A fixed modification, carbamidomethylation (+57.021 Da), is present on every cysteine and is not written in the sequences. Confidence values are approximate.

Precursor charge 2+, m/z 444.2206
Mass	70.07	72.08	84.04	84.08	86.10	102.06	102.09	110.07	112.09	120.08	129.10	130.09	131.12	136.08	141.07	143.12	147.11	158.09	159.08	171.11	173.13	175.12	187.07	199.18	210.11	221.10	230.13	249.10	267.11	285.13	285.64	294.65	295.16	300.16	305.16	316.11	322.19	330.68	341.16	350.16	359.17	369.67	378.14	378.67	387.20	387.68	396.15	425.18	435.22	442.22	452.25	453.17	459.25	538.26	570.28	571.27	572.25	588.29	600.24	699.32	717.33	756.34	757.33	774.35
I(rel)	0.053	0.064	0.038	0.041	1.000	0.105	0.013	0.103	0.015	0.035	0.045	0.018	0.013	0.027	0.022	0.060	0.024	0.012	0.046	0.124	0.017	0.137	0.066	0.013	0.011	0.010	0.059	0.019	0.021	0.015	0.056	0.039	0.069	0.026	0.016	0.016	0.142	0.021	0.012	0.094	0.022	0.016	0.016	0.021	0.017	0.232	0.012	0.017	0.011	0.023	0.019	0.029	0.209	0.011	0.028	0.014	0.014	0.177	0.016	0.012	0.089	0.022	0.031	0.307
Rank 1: LGEEHFR - 0.99
Modifications: none; Chemical formula: C39H58N12O12; Error: -3.5 ppm; Intensity explained: 84%; Backbone bonds with an ion: 6 of 6; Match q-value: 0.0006; Cleavage: one end was not made by the enzyme; Residues whose order the peaks leave open: none
Peak identities:
86.10,L/I immonium
774.35,y6
387.68,y6²⁺
459.25,y3
588.29,y4
322.19,y2
175.12,y1
171.11,b2
102.06,E immonium
110.07,H immonium
350.16,y5-H2O²⁺
717.33,y5
187.07,GE internal
143.12,a2
285.64,y4-H2O²⁺
159.08,GE-CO internal
294.65,y4²⁺
84.04,E-H2O immonium
120.08,F immonium
757.33,y6-NH3
453.17,GEEH internal
570.28,y4-H2O
300.16,b3
442.22,y3-NH3
756.34,y6-H2O
359.17,y5²⁺
378.67,y6-H2O²⁺
267.11,EH internal
249.10,EH-H2O internal
305.16,y2-NH3
378.14,EEH-H2O internal
316.11,GEE internal
285.13,HF internal
112.09,R-NH3 immonium
571.27,y4-NH3
158.09,y1-NH3
699.32,y5-H2O
396.15,EEH internal
435.22,precursor-H2O²⁺

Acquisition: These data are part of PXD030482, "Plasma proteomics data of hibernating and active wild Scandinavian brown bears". This one is from Ursus arctos arctos. Protease for the digest: trypsin. The spectra come from Q Exactive HF, and fragmentation was by HCD.